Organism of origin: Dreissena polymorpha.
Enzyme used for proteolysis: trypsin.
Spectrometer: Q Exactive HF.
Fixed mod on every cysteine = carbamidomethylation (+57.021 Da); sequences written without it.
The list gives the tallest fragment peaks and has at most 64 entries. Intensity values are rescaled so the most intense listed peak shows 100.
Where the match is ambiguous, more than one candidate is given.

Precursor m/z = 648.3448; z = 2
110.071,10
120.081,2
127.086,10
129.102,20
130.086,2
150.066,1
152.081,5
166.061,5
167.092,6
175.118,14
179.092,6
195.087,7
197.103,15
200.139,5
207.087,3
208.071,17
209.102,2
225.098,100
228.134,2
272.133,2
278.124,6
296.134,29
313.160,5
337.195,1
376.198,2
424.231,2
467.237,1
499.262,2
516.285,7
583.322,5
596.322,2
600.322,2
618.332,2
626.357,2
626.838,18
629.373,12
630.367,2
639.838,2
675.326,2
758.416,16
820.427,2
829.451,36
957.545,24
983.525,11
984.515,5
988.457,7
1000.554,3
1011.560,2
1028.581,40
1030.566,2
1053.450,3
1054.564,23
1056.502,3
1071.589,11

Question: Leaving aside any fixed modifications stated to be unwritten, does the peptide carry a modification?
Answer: Yes, it carries carbamylation on K4.

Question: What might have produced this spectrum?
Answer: SHAK(carb)AEININR
Match confidence: 90%

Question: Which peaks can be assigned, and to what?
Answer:
ion	m/z
b2	225.098
y7	829.451
b3	296.134
y9-17	1054.564
y6	758.416
a2	197.103
y1	175.118
y5	629.373
y8-17	983.525
y9	1071.589
Imm-H	110.071
y4	516.285
b3-18	278.124
int IN-28	200.139
b2-18	207.087
y8	1000.554
y2-17	272.133
int IN	228.134
int HA	209.102
y10-17^2	596.322
prec-17^2	639.838
y4-17	499.262
b4	467.237

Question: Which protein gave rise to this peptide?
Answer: Large ribosomal subunit protein uL30 (DPMN_069956, A0A9D3Z553), residues 59 to 69.

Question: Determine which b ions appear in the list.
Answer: b2, b3 and b4.